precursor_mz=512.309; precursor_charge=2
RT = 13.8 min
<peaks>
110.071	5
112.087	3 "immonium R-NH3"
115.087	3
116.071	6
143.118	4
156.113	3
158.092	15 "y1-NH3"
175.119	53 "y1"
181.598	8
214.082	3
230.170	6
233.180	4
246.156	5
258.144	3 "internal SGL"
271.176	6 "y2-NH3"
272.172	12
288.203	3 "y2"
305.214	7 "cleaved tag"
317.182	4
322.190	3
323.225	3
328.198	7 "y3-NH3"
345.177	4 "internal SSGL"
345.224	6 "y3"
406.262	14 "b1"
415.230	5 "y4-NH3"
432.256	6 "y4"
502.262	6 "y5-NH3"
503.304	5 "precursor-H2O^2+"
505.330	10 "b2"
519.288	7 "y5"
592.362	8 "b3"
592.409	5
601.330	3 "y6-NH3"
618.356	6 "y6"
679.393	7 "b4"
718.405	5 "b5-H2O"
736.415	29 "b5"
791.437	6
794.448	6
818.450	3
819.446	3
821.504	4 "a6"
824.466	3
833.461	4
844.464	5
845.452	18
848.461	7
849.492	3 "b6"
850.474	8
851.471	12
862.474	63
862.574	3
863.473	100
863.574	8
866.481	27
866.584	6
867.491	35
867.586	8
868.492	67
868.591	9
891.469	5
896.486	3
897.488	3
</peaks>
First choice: (tmtpro)-TVSSGLR - firm, 99%
Chemical formula: C37[13C]7H79N11[15N]2O14
Theoretical neutral mass: 1022.6045 Da
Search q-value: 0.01
Measured neutral mass: 1022.603 Da
Order not shown by the fragments: none

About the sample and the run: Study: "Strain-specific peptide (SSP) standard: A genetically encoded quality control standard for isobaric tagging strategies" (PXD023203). The sample originates from Mus musculus. Mouse liver proteins digested with trypsin, peptides labelled with TMTpro 16-plex, pooled 1:1 across channels, C18 SPE; Orbitrap Eclipse LC-MS with hrMS2, SPS-MS3 or RTS-MS3 acquisition, with or without FAIMS. Sample details: material: liver; mixed channels: liver from 8 mouse strains (129S1/SvImJ, A/J, C57BL/6J, CAST/EiJ, NOD/ShiLtJ, NZO/HlLtJ, PWK/PhJ, WSB/EiJ). Peptides were produced with trypsin as the protease. Precursors were fragmented using HCD; instrument: Orbitrap Eclipse.